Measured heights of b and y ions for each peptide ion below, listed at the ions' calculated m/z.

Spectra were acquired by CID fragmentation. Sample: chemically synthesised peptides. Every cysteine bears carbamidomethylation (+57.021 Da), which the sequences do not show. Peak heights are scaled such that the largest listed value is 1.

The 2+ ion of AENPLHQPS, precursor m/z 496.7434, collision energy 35
201.087/0.420 b(2)
203.103/0.160 y(2)
315.130/0.430 b(3)
331.161/0.120 y(3)
339.682/0.030 y(6)²⁺
395.696/0.040 b(7)²⁺
396.704/1.000 y(7)²⁺
412.183/0.040 b(4)
444.222/0.190 b(8)²⁺
461.225/0.120 y(8)²⁺
468.220/0.350 y(4)
525.267/0.170 b(5)
581.304/0.060 y(5)
662.326/0.200 b(6)
678.357/0.880 y(6)
790.384/0.270 b(7)
792.400/0.710 y(7)

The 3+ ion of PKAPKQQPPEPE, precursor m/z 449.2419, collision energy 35
245.113/0.230 y(2)
389.732/0.030 b(7)²⁺
486.785/0.020 b(9)²⁺
551.306/1.000 b(10)²⁺
568.261/0.020 y(5)
599.833/0.010 b(11)²⁺

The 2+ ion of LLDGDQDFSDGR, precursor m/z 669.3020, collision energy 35
227.175/0.150 b(2)
232.140/0.180 y(2)
342.202/0.100 b(3)
347.167/0.080 y(3)
348.651/0.010 y(6)²⁺
399.224/0.020 b(4)
434.199/0.300 y(4)
470.194/0.020 y(8)²⁺
514.251/0.150 b(5)
556.218/0.310 y(10)²⁺
581.268/0.260 y(5)
612.760/0.200 y(11)²⁺
642.309/0.090 b(6)
696.295/0.350 y(6)
757.336/0.130 b(7)
824.353/0.280 y(7)
904.405/0.100 b(8)
939.380/0.110 y(8)
991.437/0.020 b(9)
996.402/0.350 y(9)
1106.464/0.160 b(10)
1111.429/1.000 y(10)
1224.513/0.010 y(11)

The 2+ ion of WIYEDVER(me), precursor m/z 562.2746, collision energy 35
189.135/0.020 y(1)
300.171/0.240 b(2)
318.177/0.070 y(2)
412.693/0.040 y(6)²⁺
417.246/0.050 y(3)
463.234/0.040 b(3)
532.273/0.070 y(4)
592.277/0.020 b(4)
661.315/0.120 y(5)
707.304/0.010 b(5)
806.372/0.010 b(6)
824.378/1.000 y(6)
937.463/0.030 y(7)

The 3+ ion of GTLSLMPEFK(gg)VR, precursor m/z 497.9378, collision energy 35
159.076/0.060 b(2)
175.119/0.020 y(1)
258.666/0.010 y(3)²⁺
272.160/0.020 b(3)
274.187/0.070 y(2)
332.200/0.110 y(4)²⁺
359.193/0.070 b(4)
445.248/1.000 y(6)²⁺
472.277/0.070 b(5)
510.768/0.480 y(7)²⁺
516.325/0.070 y(3)
567.310/0.350 y(8)²⁺
603.317/0.070 b(6)
609.813/0.010 b(10)²⁺
610.826/0.710 y(9)²⁺
663.394/0.080 y(4)
667.368/0.890 y(10)²⁺
700.370/0.030 b(7)
792.436/0.010 y(5)
889.489/0.100 y(6)

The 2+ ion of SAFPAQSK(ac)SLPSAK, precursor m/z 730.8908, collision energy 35
306.145/0.030 b(3)
402.235/0.230 y(4)
403.198/0.030 b(4)
473.735/0.010 b(9)²⁺
474.235/0.010 b(5)
515.319/0.050 y(5)
529.796/0.180 y(10)²⁺
578.803/1.000 b(11)²⁺
602.293/0.080 b(6)
651.856/0.310 y(12)²⁺
687.375/0.030 y(13)²⁺
689.325/0.020 b(7)
772.456/0.030 y(7)
859.488/0.110 y(8)
946.463/0.030 b(9)
987.547/0.050 y(9)
1058.584/0.070 y(10)
1059.547/0.210 b(10)
1155.637/0.210 y(11)
1156.600/0.040 b(11)
1314.669/0.030 b(13)

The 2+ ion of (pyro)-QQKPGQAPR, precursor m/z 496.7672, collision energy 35
175.119/0.020 y(1)
240.098/0.030 b(2)
272.172/0.070 y(2)
313.174/0.030 y(6)²⁺
343.209/0.110 y(3)
368.193/0.040 b(3)
377.222/0.090 y(7)²⁺
465.246/0.040 b(4)
471.267/0.020 y(4)
522.267/0.010 b(5)
528.289/0.070 y(5)
625.342/1.000 y(6)
650.326/0.020 b(6)
721.363/0.030 b(7)
753.437/0.010 y(7)

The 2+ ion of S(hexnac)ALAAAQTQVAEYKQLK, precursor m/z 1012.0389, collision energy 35
388.255/0.310 y(3)
516.350/0.410 y(4)
553.814/0.070 y(9)²⁺
668.367/0.110 y(11)²⁺
679.414/1.000 y(5)
703.886/0.510 y(12)²⁺
739.404/0.530 y(13)²⁺
774.923/0.600 y(14)²⁺
808.456/0.500 y(6)
818.415/0.030 b(14)²⁺
831.465/0.490 y(15)²⁺
879.493/0.840 y(7)
917.457/0.050 b(8)
938.986/0.060 b(16)²⁺
978.562/0.470 y(8)
1106.620/0.390 y(9)
1144.584/0.040 b(10)
1207.668/0.570 y(10)
1335.727/0.380 y(11)
1344.664/0.030 b(12)
1406.764/0.580 y(12)
1477.801/0.180 y(13)
1507.728/0.010 b(13)
1548.838/0.040 y(14)
1635.822/0.030 b(14)
1763.881/0.030 b(15)
1876.965/0.020 b(16)

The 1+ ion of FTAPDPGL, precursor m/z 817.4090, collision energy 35
286.176/0.420 y(3)
320.160/0.030 b(3)
401.203/0.020 y(4)
498.256/1.000 y(5)
532.240/0.580 b(5)
569.293/0.330 y(6)
629.293/0.040 b(6)
686.314/0.120 b(7)

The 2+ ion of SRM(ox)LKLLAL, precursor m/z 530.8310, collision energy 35
203.139/0.129 y(2)
244.140/0.032 b(2)
316.223/0.065 y(3)
373.223/0.290 b(6)²⁺
409.264/0.355 y(7)²⁺
429.307/0.065 y(4)
429.765/0.774 b(7)²⁺
465.284/1.000 b(8)²⁺
504.260/0.419 b(4)
632.355/0.323 b(5)
745.439/0.290 b(6)
817.522/0.065 y(7)
858.523/0.194 b(7)

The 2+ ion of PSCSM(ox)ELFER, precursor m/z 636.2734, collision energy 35
185.092/0.040 b(2)
304.162/0.240 y(2)
345.123/0.120 b(3)
432.155/0.080 b(4)
451.230/0.890 y(3)
464.216/0.030 y(7)²⁺
544.231/0.610 y(8)²⁺
564.314/0.500 y(4)
579.190/0.160 b(5)
587.747/0.340 y(9)²⁺
693.357/0.430 y(5)
708.233/0.160 b(6)
821.317/0.290 b(7)
840.392/0.280 y(6)
927.424/1.000 y(7)
968.385/0.110 b(8)
1087.455/0.850 y(8)
1097.428/0.220 b(9)
1174.487/0.660 y(9)

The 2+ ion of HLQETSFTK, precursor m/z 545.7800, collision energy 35
248.160/0.150 y(2)
251.150/0.740 b(2)
379.209/0.030 b(3)
395.229/0.060 y(3)
422.203/0.020 b(7)²⁺
472.727/0.070 b(8)²⁺
477.251/0.030 y(8)²⁺
482.261/0.080 y(4)
508.251/0.130 b(4)
583.309/0.170 y(5)
609.299/0.040 b(5)
696.331/0.060 b(6)
712.351/0.220 y(6)
840.410/1.000 y(7)
843.400/0.180 b(7)
944.447/0.110 b(8)
953.494/0.360 y(8)

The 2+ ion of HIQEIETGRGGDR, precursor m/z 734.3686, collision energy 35
251.150/0.128 b(2)
347.167/0.021 y(3)
359.683/0.032 y(7)²⁺
375.693/0.032 b(6)²⁺
379.209/0.011 b(3)
404.189/0.043 y(4)
480.746/0.074 y(9)²⁺
508.251/0.138 b(4)
532.778/0.021 b(9)²⁺
545.268/0.064 y(10)²⁺
560.290/0.032 y(5)
561.289/0.021 b(10)²⁺
609.297/0.160 y(11)²⁺
617.311/0.053 y(6)
621.336/0.106 b(5)
647.313/0.149 b(12)²⁺
665.839/0.117 y(12)²⁺
718.359/0.149 y(7)
750.378/0.192 b(6)
847.402/0.074 y(8)
851.426/0.021 b(7)
908.447/0.043 b(8)
960.486/0.064 y(9)
1064.548/0.085 b(9)
1121.570/0.011 b(10)
1178.591/0.021 b(11)
1217.587/0.032 y(11)
1293.618/1.000 b(12)

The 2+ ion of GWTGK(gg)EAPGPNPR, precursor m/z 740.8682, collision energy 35
272.172/0.070 y(2)
345.156/0.010 b(3)
483.267/0.060 y(4)
499.738/0.050 b(9)²⁺
540.289/0.090 y(5)
568.794/0.100 y(10)²⁺
619.318/0.240 y(11)²⁺
637.342/1.000 y(6)
644.315/0.110 b(5)
708.379/0.280 y(7)
712.357/0.040 y(12)²⁺
773.358/0.110 b(6)
837.421/0.230 y(8)
844.395/0.490 b(7)
941.448/0.030 b(8)
998.469/0.030 b(9)
1079.559/0.030 y(9)
1136.581/0.070 y(10)
1209.565/0.080 b(11)
1237.628/0.030 y(11)